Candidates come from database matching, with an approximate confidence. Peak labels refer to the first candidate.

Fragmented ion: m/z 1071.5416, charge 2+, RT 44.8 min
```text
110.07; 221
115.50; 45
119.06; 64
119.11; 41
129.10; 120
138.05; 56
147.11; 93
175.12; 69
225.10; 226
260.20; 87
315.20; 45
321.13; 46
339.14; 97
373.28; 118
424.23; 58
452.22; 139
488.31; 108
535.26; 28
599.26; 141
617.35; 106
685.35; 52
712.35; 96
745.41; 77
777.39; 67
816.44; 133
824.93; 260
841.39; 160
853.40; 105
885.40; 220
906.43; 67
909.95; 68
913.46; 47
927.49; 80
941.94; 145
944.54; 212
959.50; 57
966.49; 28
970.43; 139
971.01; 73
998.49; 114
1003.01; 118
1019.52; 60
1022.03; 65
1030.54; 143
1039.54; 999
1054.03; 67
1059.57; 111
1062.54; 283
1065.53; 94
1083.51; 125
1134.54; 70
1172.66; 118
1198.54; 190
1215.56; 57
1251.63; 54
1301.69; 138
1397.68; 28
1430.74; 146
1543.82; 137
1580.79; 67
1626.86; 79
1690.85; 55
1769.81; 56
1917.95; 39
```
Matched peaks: 110.07 immonium H; 129.10 y1-H2O; 147.11 y1; 225.10 b2; 260.20 y2; 321.13 b3-H2O; 339.14 b3; 373.28 y3; 424.23 a4; 452.22 b4; 488.31 y4; 535.26 b5-CH4SO; 599.26 b5; 617.35 y5; 712.35 b6; 745.41 y6; 777.39 b7-CH4SO; 816.44 y7; 841.39 b7; 885.40 b15^2+; 906.43 b8-CH4SO; 927.49 y16-CH4SO^2+; 941.94 b16^2+; 944.54 y8; 959.50 y16^2+; 970.43 b8; 971.01 y17-CH4SO^2+; 998.49 b17^2+; 1003.01 y17^2+; 1019.52 b9-CH4SO; 1039.54 parent-CH4SO^2+; 1059.57 y9; 1062.54 parent-H2O^2+; 1083.51 b9; 1134.54 b10-CH4SO; 1172.66 y10; 1198.54 b10; 1301.69 y11; 1397.68 b12; 1430.74 y12; 1543.82 y13; 1626.86 y14-CH4SO; 1690.85 y14; 1769.81 b15
Peptide: HSNLM[Oxidation]LEELDKAQEDILK, probability 0.99
Modifications: oxidation on M5 | Chemical formula: C91H152N24O33S | Monoisotopic mass: 2141.0674 Da | Mass error: +0.6 ppm | Intensity explained: 80% | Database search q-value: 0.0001 | Species: Homo sapiens | Observed mass: 2141.069 Da | Order not shown by the fragments: none

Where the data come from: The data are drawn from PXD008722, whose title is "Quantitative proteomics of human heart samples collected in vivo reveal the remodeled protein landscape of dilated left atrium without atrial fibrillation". The sample was prepared from Homo sapiens. Experimental condition: material: right atrium biopsy; clinical group: mitral valve regurgitation; fraction: 10. Proteins were proteolysed with trypsin. Spectra from Q Exactive, fragmentation method HCD.